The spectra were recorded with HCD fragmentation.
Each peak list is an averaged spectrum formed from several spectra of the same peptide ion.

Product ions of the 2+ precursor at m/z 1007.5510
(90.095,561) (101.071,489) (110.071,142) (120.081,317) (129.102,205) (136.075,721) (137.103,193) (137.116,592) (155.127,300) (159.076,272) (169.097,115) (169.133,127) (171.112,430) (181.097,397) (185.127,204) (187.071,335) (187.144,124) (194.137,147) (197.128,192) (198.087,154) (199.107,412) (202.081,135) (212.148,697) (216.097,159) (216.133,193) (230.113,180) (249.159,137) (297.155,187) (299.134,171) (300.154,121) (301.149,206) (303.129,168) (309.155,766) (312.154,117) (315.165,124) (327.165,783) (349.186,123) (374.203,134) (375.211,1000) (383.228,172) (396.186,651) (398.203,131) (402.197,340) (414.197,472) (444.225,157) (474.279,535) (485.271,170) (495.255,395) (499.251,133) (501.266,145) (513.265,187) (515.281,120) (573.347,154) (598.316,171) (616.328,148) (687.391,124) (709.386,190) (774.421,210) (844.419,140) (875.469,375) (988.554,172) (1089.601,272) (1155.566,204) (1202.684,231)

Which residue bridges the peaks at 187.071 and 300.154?
Delta = 113.083; match: leucine or isoleucine (L/I) (residue mass 113.084).

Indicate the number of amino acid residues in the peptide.
19 amino acid residues.

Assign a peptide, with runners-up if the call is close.
DAIPTQSVLTITSNVVYGK(+8.01) (near certain)

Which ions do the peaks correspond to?
101.071 is immonium Q; 136.075 is immonium Y; 137.116 is y1-H2O; 155.127 is y1; 159.076 is a2; 187.071 is b2; 194.137 is y2-H2O; 212.148 is y2; 297.155 is int(QSV-H2O); 300.154 is b3; 301.149 is int(SNV); 303.129 is int(TSN); 309.155 is int(PTQ-H2O); 315.165 is int(QSV); 327.165 is int(PTQ); 375.211 is y3; 383.228 is int(AIPT); 402.197 is int(TSNV); 414.197 is int(PTQS); 474.279 is y4; 513.265 is int(PTQSV); 573.347 is y5; 687.391 is y6; 774.421 is y7; 875.469 is y8; 988.554 is y9; 1089.601 is y10; 1202.684 is y11

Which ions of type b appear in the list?
b2 and b3.

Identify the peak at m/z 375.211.
m/z 375.211, ion y3, the last 3 residues (YGK), charge 1+.

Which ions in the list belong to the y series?
y1, y2, y3, y4, y5, y6, y7, y8, y9, y10 and y11.

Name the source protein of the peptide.
Formate acetyltransferase 1 (pflB, P09373), residues 597 to 615.